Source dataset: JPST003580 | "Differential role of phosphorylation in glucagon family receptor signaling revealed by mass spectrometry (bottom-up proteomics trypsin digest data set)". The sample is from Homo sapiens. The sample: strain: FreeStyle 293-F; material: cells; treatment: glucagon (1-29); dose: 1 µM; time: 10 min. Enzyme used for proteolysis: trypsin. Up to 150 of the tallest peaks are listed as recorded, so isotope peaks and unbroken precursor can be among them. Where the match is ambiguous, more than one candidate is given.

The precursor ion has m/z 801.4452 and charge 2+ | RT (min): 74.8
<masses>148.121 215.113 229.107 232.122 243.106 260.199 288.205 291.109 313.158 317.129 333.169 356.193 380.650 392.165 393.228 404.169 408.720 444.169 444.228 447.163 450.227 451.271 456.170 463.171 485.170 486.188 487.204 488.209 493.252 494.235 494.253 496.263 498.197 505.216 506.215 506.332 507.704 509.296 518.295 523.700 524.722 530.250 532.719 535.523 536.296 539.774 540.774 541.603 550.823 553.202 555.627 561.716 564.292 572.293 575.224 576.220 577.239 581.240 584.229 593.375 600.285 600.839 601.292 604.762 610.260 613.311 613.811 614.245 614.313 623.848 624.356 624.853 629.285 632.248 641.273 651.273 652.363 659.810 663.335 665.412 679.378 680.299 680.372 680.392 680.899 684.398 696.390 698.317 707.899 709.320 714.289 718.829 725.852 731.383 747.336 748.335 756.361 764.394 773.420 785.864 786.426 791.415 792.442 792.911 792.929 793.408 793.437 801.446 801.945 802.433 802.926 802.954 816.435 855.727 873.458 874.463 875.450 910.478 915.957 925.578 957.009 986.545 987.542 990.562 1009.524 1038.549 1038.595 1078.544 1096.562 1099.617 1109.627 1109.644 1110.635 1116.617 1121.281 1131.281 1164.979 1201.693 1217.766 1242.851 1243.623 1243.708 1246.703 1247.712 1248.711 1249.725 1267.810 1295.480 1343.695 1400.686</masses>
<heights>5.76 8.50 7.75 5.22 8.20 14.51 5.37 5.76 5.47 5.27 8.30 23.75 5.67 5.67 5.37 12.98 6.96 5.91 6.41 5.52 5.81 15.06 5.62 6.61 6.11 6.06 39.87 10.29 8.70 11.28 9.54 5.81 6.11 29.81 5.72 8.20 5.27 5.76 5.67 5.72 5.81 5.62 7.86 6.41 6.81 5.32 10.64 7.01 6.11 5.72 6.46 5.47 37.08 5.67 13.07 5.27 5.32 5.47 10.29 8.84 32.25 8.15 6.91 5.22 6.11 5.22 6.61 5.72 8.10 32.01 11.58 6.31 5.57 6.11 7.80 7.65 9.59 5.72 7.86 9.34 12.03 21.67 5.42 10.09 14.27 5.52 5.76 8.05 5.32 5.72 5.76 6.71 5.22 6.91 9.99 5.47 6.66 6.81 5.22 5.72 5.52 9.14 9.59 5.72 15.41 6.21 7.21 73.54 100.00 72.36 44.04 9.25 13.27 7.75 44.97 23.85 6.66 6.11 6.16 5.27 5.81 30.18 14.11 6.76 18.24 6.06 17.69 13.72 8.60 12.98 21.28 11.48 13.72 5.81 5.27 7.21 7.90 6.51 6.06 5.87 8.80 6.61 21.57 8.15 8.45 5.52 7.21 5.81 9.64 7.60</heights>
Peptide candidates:
1) (cam)-NAIHANLFASFVLK: 0.70
Precursor neutral mass: 1600.876 Da
Fragment assignments: a2+ at 215.113, b2+ at 243.106, y2+ at 260.199, b3+ at 356.193, internal-AIHA at 393.228, b4+ at 493.252, b9-H2O++ at 496.263, y4+ at 506.332, a5+ at 536.296, b10-H2O++ at 539.774, b5+ at 564.292, y5+ at 593.375, b11-H2O++ at 613.311, b11-NH3++ at 613.811, b11-NH3++ isotope at 614.313, y11++ at 623.848, b12-NH3++ at 663.335, y12++ at 680.392, y12++ isotope at 680.899, b7-H2O+ at 773.420, b7+ at 791.415, precursor-H2O++ at 792.442, precursor-NH3++ at 792.929, precursor-NH3++ isotope at 793.437, precursor++ at 801.446, precursor++ isotope at 801.945, b9+ at 1009.524, y9+ at 1038.595, b10-H2O+ at 1078.544, b10+ at 1096.562, y10+ at 1109.627, y10+ isotope at 1110.635, b11+ at 1243.623, y11+ at 1246.703, y11+ isotope at 1247.712, y11+ 2nd isotope at 1248.711